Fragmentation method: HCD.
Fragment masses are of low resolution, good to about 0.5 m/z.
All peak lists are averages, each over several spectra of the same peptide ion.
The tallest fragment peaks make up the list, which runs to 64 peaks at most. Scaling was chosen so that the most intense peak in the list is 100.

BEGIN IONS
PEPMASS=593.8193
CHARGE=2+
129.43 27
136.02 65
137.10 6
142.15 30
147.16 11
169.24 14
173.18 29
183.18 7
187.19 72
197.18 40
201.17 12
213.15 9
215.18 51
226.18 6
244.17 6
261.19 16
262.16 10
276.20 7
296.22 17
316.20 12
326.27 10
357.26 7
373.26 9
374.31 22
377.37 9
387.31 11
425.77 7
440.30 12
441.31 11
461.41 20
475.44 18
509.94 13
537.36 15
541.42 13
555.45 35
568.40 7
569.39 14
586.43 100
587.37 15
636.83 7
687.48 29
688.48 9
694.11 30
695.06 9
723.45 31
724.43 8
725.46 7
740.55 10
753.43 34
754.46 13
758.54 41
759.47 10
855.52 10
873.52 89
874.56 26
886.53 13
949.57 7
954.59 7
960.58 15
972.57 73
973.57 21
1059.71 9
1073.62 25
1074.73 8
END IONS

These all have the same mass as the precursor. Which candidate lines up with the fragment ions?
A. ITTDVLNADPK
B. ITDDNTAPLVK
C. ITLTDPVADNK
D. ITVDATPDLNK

The answer is D. The matched b and y ions number 7 for A, 5 for B, 8 for C and 11 for D.

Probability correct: 0.99
Interpreted peaks: 147.16 = y1, 261.19 = y2, 374.31 = y3, 586.43 = y5, 687.48 = y6, 758.54 = y7, 873.52 = y8, 972.57 = y9, 1073.62 = y10, 537.36 = y10²⁺, 215.18 = b2, 244.17 = y2-NH3, 357.26 = y3-NH3, 568.40 = y5-H2O, 569.39 = y5-NH3, 855.52 = y8-H2O, 954.59 = y9-H2O, 197.18 = b2-H2O, 296.22 = b3-H2O, 187.19 = a2, 587.37 = y5 isotope, 688.48 = y6 isotope, 759.47 = y7 isotope, 874.56 = y8 isotope, 973.57 = y9 isotope, 1074.73 = y10 isotope